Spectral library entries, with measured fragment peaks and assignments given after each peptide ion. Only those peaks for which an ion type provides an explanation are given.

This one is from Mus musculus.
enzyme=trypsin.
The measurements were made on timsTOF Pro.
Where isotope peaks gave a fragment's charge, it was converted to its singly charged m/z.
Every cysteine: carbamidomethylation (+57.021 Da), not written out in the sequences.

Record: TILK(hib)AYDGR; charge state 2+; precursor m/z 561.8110
286.176 (int. 2) [internal-K(hib)A]
300.227 (int. 2) [a3]
347.167 (int. 3) [y3]
510.231 (int. 12) [y4]
524.342 (int. 3) [b4-H2O]
542.355 (int. 12) [b4]
581.267 (int. 47) [y5]
585.398 (int. 2) [a5]
613.395 (int. 7) [b5]
795.400 (int. 38) [y6]
890.467 (int. 5) [y7-H2O]
891.487 (int. 4) [b7]
908.487 (int. 96) [y7]
1122.616 (int. 100) [p]
How sure: 0.90